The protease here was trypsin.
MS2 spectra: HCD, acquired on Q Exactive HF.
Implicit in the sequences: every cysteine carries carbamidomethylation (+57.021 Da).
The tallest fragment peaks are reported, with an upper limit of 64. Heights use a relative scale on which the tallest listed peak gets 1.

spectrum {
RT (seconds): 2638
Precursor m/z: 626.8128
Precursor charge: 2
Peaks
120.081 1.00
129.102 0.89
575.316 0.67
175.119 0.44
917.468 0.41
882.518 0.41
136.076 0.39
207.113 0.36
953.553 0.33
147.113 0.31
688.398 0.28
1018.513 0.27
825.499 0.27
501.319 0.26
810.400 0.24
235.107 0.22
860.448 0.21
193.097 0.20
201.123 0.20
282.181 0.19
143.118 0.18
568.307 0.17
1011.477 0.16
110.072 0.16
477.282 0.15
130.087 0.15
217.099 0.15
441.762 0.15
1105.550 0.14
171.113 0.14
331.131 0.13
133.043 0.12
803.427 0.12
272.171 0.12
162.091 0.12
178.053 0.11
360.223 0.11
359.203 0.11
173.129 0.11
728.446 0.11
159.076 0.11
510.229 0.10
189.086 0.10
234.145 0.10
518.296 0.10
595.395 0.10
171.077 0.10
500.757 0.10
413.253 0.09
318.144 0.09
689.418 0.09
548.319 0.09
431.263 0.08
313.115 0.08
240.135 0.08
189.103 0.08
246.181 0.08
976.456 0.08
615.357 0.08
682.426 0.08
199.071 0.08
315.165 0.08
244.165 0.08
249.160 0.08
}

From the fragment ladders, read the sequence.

Precursor (2+) at m/z 626.8128: neutral mass 1251.611 Da.

The y series goes from the C-terminus, and its starting value is water plus a proton (19.018):
y1 147.113: +128.095 = K
y2 246.181: +99.068 = V
y3 360.223: +114.042 = N
y4 431.263: +71.040 = A
y5 518.296: +87.033 = S
y6 575.316: +57.020 = G
y7 688.398: +113.082 = L/I
y8 803.427: +115.029 = D
y9 860.448: +57.021 = G
y10 917.468: +57.020 = G
y11 1018.513: +101.045 = T
y12 1105.550: +87.037 = S
Remaining mass between the last y ion and MH+: 147.07 = F

Spectrum assigned to FSTGGDIGSANVK (calc. 1251.610 Da). Caveat: nothing in these steps tells L from I.

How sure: very strong, 99%
Fragment matches: 120.081 Imm-F, 129.102 y1-H2O+, 575.316 y6+, 917.468 y10+, 207.113 a2+, 147.113 y1+, 688.398 y7+, 1018.513 y11+, 235.107 b2+, 860.448 y9+, 130.087 y1-NH3+, 217.099 b2-H2O+, 1105.550 y12+, 803.427 y8+, 360.223 y3+, 518.296 y5+, 500.757 y11-H2O++, 413.253 y4-H2O+, 318.144 b3-H2O+, 431.263 y4+, 246.181 y2+